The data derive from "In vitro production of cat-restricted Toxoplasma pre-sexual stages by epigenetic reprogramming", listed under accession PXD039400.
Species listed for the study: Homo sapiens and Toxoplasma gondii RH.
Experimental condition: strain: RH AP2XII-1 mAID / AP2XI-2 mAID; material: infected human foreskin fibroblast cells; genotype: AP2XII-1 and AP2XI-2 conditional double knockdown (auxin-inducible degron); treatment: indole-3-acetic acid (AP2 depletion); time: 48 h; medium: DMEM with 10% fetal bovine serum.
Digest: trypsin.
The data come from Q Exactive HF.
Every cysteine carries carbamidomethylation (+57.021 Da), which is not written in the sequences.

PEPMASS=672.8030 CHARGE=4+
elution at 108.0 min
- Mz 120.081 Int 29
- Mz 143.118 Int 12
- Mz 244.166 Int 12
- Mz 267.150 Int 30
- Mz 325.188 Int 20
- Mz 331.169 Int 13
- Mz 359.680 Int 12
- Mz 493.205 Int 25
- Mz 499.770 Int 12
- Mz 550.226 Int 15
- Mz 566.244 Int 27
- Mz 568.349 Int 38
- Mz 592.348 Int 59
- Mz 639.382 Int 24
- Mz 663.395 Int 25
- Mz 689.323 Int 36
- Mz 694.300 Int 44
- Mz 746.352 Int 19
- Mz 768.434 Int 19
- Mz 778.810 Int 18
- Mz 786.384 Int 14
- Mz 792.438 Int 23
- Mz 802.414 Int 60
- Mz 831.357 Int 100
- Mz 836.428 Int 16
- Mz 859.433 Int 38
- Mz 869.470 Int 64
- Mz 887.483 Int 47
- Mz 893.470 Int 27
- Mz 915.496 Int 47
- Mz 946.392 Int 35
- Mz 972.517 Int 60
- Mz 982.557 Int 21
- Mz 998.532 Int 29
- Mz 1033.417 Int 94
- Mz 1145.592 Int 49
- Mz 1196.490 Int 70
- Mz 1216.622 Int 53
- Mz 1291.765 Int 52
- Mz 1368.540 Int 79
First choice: FFTLGSHTAVASTGDYSDHQMMER (0.90)
Modifications: none | Chemical formula: C115H170N32O39S2 | Calculated mass: 2687.1744 Da | Explained intensity: 36% | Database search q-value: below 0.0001 | Organism: Toxoplasma gondii
Peak identities: 120.08 -> imm F, 267.15 -> a2, 566.24 -> y4, 694.30 -> y5, 778.81 -> y13++, 831.36 -> y6, 946.39 -> y7, 1033.42 -> y8, 1196.49 -> y9, 1368.54 -> y11